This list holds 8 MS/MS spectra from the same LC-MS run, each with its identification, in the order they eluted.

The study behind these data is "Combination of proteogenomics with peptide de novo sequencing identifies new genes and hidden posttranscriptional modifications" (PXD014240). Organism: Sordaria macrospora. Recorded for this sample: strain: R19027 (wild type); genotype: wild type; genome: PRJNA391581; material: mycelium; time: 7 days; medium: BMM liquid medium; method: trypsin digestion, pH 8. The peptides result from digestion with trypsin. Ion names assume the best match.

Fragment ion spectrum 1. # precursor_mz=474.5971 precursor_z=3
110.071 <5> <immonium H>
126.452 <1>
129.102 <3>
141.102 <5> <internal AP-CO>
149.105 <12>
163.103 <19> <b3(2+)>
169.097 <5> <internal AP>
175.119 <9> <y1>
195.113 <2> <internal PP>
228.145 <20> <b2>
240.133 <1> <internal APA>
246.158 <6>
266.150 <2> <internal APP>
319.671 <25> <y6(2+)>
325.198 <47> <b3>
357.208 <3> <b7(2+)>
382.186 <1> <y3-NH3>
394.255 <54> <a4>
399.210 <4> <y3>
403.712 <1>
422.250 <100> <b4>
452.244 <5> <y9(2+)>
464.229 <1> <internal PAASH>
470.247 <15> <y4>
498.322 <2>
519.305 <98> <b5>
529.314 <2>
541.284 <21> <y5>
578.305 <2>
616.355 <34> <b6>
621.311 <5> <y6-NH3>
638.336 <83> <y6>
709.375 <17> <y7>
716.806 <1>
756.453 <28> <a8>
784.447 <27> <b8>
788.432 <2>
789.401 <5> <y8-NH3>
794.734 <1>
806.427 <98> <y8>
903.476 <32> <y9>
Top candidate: RAPPPPPAPAASHR (99%)
Theoretical neutral mass: 1420.7688 Da | From protein: Hpc2-related domain-containing protein (SMACR_05931, A0A8S8ZI16)

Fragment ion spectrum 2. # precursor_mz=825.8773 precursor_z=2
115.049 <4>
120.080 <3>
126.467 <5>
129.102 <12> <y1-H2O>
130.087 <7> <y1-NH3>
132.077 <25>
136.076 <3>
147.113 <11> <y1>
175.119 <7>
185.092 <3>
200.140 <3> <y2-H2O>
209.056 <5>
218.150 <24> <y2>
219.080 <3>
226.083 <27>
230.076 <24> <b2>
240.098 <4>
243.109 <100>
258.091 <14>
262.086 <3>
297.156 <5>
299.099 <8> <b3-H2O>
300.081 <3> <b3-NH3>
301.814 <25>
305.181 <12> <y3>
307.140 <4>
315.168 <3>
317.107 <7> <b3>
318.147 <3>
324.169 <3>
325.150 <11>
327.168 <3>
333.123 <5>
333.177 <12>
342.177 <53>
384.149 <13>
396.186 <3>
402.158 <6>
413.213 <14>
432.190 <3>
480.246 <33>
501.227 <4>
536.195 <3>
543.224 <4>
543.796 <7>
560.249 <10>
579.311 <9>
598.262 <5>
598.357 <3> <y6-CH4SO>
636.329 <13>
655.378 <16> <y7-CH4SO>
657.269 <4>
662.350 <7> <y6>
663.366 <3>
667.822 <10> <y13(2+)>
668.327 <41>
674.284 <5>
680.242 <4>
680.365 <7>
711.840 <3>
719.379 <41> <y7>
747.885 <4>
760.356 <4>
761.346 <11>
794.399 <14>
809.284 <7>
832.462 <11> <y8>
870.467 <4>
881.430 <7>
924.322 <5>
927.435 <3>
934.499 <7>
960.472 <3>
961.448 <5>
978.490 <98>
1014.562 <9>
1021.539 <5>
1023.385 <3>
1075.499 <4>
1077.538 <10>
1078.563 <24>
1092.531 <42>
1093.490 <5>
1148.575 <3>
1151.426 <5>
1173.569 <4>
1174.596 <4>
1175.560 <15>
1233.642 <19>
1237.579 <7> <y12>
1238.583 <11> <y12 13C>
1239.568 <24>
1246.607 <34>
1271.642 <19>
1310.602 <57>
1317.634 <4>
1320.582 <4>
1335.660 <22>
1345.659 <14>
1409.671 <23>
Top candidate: NDSPC[Carbamidomethyl]GSTIGPM[Oxidation]LSAK (90%)
Theoretical neutral mass: 1649.7389 Da | From protein: aspartyl aminopeptidase (SMACR_08078, A0A8S8ZSI8)
Looks chimeric with: NQVAM[Oxidation]NPSNTVFDAK, 2+, precursor 826.39. Ions: 243.109 = b2, 333.177 = y3, 342.177 = b3, 413.213 = b4, 480.246 = y4, 560.249 = b5, 579.311 = y5, 794.399 = y7, 881.430 = y8, 978.490 = y9, 1092.531 = y10, 1239.568 = y11, 1310.602 = y12, 1409.671 = y13

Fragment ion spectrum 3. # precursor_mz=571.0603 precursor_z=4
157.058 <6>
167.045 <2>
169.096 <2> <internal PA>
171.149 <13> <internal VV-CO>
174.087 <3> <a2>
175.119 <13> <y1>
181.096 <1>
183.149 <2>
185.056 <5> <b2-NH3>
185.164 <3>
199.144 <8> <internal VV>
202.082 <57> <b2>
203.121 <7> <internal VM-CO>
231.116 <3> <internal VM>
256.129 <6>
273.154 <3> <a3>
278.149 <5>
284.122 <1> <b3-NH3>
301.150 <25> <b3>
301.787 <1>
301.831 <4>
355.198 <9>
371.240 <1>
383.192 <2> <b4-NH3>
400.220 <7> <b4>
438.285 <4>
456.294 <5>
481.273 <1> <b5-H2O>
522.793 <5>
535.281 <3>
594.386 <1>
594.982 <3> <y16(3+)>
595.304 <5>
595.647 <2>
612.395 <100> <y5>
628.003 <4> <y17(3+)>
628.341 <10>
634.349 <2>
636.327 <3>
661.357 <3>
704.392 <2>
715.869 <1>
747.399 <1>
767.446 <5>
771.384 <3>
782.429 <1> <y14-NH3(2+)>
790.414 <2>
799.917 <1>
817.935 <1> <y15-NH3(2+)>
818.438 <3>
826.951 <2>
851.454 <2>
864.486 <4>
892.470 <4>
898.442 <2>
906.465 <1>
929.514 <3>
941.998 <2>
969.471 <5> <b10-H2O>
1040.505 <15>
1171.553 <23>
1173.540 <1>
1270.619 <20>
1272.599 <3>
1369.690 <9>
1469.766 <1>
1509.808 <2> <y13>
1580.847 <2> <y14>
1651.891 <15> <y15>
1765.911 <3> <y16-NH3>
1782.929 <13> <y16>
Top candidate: SNVVVMAATNRPNSIDPALRR (90%)
Theoretical neutral mass: 2280.2121 Da | From protein: CDC48 protein (SMACR_00109, A0A8S8ZNS3)

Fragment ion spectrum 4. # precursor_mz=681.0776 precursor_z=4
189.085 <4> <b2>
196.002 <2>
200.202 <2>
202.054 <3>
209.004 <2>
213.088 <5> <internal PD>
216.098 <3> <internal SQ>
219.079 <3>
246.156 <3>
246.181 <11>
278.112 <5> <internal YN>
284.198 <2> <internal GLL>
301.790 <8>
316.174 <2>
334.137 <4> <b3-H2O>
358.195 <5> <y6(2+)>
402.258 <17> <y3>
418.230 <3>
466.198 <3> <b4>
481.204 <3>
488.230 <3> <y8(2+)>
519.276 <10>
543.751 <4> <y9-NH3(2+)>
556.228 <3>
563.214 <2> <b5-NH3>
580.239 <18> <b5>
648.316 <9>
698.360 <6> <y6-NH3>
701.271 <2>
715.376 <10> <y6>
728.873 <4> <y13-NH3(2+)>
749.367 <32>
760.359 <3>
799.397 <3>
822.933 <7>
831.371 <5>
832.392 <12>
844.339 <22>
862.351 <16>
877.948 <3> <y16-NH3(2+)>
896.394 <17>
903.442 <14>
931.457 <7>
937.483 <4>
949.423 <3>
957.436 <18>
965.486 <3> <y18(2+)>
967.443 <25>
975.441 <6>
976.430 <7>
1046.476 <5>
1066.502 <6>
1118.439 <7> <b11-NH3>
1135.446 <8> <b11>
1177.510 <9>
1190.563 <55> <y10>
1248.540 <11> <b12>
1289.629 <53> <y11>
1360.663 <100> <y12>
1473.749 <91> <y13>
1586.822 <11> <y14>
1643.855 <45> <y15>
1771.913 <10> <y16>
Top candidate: STYNNPDGTQGLLAVSQMEPTDARR (99%)
Theoretical neutral mass: 2720.2824 Da | From protein: Aminopeptidase (SMACR_00380, A0A8S8ZP02)
Looks chimeric with: VLDM[Oxidation]QDGSIVAM[Oxidation]TETGDVK, 3+, precursor 680.99. Ions: 246.181 = y2, 418.230 = y4, 519.276 = y5, 648.316 = y6, 749.367 = y7, 967.443 = y9, 975.441 = b9, 1066.502 = y10

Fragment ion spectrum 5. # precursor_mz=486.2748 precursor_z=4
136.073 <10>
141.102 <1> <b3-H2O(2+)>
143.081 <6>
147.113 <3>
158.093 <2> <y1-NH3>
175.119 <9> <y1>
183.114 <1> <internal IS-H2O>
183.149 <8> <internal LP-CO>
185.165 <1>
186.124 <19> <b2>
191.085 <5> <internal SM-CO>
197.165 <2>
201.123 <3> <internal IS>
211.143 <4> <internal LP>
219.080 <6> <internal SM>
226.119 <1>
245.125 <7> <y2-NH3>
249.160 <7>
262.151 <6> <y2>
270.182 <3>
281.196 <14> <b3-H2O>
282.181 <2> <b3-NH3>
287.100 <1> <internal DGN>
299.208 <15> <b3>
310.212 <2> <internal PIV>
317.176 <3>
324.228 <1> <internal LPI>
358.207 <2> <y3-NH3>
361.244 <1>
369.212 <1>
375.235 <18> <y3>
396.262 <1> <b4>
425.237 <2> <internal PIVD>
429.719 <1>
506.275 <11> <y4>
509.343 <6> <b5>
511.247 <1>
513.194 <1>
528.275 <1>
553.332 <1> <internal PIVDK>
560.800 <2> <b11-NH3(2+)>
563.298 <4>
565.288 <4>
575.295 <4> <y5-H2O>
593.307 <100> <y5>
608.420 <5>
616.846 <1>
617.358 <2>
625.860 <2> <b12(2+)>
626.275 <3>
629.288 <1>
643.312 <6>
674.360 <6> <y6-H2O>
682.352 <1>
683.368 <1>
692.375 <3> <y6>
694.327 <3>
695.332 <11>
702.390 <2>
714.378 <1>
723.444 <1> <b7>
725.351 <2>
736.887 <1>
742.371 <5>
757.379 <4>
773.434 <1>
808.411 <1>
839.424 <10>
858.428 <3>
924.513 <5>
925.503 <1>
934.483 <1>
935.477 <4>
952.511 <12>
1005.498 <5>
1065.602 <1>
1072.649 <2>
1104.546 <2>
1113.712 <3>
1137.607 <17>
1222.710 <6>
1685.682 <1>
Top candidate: GKLPIVDKDGNLVSMISR (99%)
Theoretical neutral mass: 1941.0717 Da | From protein: Inosine-5'-monophosphate dehydrogenase (SMACR_02848, A0A8S8ZTT4)
Looks chimeric with: LDLKPTGLVFTGHSDTLK, 4+, precursor 486.27. Ions: 147.113 = y1, 361.244 = y3, 757.379 = y7, 858.428 = y8, 1005.498 = y9

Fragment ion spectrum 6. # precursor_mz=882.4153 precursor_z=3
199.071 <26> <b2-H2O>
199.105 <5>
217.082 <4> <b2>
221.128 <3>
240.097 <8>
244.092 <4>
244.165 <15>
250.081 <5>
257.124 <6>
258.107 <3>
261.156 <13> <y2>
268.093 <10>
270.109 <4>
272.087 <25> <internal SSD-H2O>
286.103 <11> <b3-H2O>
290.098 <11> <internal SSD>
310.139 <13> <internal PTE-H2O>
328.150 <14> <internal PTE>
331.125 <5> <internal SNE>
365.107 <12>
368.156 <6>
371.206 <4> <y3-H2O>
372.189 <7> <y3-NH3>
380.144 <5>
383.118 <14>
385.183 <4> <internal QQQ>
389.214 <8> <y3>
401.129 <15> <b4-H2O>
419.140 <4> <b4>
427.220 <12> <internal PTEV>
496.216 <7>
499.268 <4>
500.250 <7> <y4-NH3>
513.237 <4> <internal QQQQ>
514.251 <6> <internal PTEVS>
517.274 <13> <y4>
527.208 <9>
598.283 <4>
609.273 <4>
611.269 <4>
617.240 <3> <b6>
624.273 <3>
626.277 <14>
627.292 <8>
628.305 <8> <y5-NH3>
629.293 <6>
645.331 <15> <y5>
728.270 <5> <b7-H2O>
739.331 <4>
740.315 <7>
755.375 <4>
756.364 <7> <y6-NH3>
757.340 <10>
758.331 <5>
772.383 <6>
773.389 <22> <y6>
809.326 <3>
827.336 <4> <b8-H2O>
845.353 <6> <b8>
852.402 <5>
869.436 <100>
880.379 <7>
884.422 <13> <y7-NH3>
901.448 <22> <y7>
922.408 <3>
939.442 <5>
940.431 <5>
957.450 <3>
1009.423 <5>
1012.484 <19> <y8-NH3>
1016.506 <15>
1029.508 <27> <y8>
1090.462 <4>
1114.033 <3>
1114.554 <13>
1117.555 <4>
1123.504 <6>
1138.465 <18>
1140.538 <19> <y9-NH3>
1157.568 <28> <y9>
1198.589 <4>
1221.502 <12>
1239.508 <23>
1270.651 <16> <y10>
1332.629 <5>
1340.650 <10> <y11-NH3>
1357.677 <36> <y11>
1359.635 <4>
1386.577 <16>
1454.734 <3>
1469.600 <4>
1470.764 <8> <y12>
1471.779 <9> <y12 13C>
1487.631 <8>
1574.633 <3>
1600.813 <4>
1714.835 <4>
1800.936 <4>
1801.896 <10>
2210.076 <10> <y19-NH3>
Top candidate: [Acetyl]-SSSDPTEVSNELSLQQQQQQQNK (99%)
Theoretical neutral mass: 2644.2212 Da | From protein: PX domain-containing protein (SMACR_01604, A0A8S9A2C1)

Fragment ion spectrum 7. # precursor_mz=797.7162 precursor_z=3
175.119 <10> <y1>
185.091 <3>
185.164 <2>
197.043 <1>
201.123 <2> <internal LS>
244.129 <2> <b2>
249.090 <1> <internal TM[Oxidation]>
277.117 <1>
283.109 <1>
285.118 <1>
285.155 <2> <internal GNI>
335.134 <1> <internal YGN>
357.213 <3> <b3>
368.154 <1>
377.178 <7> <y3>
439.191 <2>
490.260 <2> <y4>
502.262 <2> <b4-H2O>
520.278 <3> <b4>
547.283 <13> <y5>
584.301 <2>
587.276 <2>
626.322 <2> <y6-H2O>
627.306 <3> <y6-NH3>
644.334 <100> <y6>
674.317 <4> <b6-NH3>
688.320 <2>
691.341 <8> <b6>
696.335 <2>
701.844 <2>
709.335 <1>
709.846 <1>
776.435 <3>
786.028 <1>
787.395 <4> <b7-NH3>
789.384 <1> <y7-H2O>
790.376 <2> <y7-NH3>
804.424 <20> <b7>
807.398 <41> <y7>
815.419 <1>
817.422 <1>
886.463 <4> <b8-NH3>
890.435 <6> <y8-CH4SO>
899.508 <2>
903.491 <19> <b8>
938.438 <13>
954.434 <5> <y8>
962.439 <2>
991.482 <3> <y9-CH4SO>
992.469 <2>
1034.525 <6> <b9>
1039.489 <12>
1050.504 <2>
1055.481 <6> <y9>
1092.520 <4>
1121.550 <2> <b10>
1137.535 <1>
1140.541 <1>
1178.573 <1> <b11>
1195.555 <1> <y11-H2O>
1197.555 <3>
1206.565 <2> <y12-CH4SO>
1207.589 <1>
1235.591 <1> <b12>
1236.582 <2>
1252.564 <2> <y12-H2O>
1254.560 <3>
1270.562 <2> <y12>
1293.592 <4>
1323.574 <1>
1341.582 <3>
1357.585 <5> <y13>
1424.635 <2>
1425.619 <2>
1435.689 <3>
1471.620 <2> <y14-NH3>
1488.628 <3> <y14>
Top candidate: KDLYGNIVMSGGTTM[Oxidation]YPGLSDR (90%) or KDLYGNIVM[Oxidation]SGGTTMYPGLSDR (5%)
Theoretical neutral mass: 2390.1246 Da

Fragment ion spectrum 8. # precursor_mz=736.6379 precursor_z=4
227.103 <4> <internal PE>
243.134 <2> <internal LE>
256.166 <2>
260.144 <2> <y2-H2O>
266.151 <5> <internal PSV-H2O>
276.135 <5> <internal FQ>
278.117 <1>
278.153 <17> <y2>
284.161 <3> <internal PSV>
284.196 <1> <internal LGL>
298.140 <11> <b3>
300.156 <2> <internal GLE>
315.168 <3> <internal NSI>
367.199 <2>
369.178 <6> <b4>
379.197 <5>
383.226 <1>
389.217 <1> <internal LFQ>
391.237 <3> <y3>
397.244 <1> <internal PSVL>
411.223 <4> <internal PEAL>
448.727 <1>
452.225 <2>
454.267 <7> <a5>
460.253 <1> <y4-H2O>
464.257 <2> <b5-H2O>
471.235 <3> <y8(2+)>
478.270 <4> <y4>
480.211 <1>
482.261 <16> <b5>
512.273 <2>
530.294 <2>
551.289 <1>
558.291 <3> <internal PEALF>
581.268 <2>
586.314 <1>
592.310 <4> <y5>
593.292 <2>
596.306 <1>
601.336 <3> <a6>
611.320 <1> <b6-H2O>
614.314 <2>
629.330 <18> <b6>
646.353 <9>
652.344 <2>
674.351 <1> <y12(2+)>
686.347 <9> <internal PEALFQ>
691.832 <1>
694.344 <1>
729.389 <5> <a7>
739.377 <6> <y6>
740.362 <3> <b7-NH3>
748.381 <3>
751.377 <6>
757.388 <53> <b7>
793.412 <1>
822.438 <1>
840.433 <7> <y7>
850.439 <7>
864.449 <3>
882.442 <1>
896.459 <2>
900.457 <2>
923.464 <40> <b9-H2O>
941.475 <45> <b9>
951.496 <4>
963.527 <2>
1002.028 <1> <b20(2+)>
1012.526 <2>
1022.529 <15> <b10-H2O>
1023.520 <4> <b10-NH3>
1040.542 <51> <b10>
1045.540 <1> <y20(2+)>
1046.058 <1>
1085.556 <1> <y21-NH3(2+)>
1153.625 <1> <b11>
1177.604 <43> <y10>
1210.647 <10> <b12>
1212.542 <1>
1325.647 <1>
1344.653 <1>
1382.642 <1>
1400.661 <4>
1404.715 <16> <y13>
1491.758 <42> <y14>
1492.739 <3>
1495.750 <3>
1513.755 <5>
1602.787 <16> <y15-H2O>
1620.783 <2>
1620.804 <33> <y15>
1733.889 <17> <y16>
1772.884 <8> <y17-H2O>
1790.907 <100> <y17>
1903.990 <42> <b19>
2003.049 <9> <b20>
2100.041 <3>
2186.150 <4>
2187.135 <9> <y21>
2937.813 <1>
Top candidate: APEALFQPSVLGLESGGIHVTTFNSIMK (99%)
Theoretical neutral mass: 2942.5212 Da